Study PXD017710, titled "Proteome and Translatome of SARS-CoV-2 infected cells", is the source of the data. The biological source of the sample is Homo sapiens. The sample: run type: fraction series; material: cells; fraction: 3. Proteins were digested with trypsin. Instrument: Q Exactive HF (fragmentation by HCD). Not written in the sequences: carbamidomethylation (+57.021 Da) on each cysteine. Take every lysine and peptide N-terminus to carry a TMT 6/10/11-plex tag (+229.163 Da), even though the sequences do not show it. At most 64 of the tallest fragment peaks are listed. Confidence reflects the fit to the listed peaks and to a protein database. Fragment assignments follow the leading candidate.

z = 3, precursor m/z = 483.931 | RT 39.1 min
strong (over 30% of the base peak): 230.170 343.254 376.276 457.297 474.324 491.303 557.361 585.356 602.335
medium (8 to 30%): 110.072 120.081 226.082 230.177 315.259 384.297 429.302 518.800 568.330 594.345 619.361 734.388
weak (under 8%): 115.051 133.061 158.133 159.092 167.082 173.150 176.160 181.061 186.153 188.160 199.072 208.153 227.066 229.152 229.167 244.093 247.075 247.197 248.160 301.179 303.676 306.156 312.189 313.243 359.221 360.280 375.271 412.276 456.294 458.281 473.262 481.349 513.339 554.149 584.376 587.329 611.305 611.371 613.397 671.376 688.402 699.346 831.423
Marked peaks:
- 376.276: y1
- 491.303: y2
- 619.361: y3
- 734.388: y4
- 343.254: b1
- 457.297: b2
- 585.356: b3
- 831.423: b5
- 602.335: y3-NH3
- 301.179: y3-H2O²⁺
- 568.330: b3-NH3
- 315.259: a1
- 429.302: a2
- 557.361: a3
- 244.093: int. DQ
- 247.075: int. MD
- 230.170: intact tag
Candidates, best first:
1) LNQMDQDK (high, 99%)
Mods: only the fixed ones
Formula: C55[13C]8H106N14[15N]2O20S
From protein: DNA replication licensing factor MCM2 (MCM2, P49736)
Protein positions: 735-742
Species: Homo sapiens
Precursor neutral mass: 1448.771 Da
Order not shown by the fragments: none